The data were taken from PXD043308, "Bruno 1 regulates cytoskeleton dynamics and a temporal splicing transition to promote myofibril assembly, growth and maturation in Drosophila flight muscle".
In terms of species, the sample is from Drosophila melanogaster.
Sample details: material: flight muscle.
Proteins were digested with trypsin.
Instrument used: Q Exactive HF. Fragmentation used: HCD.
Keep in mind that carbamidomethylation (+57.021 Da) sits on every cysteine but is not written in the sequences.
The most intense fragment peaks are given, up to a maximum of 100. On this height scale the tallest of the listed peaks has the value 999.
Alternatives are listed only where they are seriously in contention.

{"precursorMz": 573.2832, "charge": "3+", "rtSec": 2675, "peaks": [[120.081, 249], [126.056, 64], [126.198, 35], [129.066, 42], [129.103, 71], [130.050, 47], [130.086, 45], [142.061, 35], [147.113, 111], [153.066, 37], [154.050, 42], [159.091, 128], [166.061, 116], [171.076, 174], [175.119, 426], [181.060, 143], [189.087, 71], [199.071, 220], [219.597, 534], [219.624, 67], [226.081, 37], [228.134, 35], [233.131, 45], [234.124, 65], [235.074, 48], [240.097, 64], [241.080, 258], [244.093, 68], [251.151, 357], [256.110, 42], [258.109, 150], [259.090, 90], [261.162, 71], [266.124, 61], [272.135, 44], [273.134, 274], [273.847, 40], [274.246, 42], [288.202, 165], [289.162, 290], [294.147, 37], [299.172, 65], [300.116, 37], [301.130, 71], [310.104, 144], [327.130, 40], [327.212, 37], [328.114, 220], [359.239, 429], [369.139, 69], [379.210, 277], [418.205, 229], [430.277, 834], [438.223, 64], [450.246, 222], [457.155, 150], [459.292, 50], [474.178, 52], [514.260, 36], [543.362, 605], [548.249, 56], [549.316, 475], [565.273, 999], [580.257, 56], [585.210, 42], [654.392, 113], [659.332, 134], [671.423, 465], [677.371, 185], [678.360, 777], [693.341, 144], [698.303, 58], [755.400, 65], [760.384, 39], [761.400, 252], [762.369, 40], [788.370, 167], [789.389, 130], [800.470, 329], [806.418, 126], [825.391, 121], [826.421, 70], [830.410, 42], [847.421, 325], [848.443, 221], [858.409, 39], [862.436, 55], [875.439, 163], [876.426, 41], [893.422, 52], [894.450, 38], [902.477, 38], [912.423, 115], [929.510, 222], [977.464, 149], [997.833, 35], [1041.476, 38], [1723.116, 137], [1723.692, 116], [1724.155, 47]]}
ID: IHQAVQESM[Oxidation]IFENR, firm
Chemical formula: C73H116N22O24S
Intensity explained: 38%
Organism: Drosophila melanogaster
Stretches of unproven order: I1-H2
Fragment matches:
- 565.273: y4+
- 678.360: y5+
- 549.316: b5+
- 175.119: y1+
- 251.151: b2+
- 289.162: y2+
- 379.210: b3+
- 761.400: y6-CH4SO+
- 120.081: immonium F
- 418.205: y3+
- 450.246: b4+
- 677.371: b6+
- 875.439: b8-H2O+
- 977.464: y8-CH4SO+
- 789.389: b7-NH3+
- 806.418: b7+
- 825.391: y6+
- 912.423: y7+
- 299.172: internal QAV
- 438.223: b8-H2O++
- 548.249: y4-NH3+
- 272.135: y2-NH3+
- 876.426: b8-NH3+
- 1041.476: y8+